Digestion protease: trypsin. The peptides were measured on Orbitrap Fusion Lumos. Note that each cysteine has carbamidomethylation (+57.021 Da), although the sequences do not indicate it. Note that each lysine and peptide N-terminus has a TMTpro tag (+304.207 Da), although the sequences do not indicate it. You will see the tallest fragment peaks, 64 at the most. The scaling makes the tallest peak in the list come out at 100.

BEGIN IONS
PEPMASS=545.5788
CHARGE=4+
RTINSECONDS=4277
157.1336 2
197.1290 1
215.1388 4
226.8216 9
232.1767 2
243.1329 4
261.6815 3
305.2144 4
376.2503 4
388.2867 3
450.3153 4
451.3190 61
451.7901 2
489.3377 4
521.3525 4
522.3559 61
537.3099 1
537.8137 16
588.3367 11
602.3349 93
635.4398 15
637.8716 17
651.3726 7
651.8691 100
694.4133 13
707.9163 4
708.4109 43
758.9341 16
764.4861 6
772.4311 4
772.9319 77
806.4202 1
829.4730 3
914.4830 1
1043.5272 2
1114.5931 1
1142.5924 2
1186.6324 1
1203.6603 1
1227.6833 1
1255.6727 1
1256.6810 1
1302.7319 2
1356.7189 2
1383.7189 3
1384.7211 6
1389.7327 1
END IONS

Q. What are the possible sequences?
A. AIISGRGDEVIELAK
Match probability: 0.99

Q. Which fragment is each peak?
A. 651.8691 b10++ | 602.3349 b9++ | 772.9319 b12++ | 451.3190 y1 | 522.3559 y2 | 708.4109 b11++ | 537.8137 b8++ | 635.4398 y3 | 764.4861 y4 | 215.1388 int IE-CO | 489.3377 b2 | 243.1329 int IE | 376.2503 b1 | 305.2144 whole tag | 829.4730 b13++ | 261.6815 y2++ | 1302.7319 b10 | 451.7901 b6++ | 1203.6603 b9 | 1186.6324 b9-NH3

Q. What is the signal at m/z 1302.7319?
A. m/z 1302.7319 is b10: the first 10 residues (AIISGRGDEV), charge 1+.

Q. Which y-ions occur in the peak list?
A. y1, y2, y3 and y4.